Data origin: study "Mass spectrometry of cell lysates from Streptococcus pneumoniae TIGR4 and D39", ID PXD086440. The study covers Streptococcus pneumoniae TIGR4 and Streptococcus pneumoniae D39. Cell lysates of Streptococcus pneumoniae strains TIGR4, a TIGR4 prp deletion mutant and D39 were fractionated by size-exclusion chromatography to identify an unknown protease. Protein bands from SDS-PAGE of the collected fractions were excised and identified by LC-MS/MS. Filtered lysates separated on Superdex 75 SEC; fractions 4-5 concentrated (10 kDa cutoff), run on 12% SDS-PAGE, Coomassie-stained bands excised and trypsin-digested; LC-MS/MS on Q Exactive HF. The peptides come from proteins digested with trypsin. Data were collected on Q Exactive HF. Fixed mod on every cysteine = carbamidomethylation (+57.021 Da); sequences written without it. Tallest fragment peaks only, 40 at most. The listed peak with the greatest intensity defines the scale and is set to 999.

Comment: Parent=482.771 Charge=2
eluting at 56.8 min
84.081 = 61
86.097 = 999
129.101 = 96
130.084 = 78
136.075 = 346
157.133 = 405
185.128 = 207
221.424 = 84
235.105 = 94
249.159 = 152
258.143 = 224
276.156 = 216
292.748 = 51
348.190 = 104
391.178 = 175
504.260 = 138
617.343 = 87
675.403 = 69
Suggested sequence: IAYLIDEK, probability 0.99
Intensity explained: 90% | Backbone bonds with an ion: 5 of 7 | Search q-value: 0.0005 | Species: Streptococcus pneumoniae | Measured neutral mass: 963.527 Da | Order taken from the database: I1-A2, E7-K8
Annotation: y2 = 276.156, y3 = 391.178, y4 = 504.260, y5 = 617.343, b2 = 185.128, b3 = 348.190, y1-H2O = 129.101, y1-NH3 = 130.084, y2-H2O = 258.143, a2 = 157.133, int(AY) = 235.105, imm(K-NH3) = 84.081, imm(L/I) = 86.097, imm(Y) = 136.075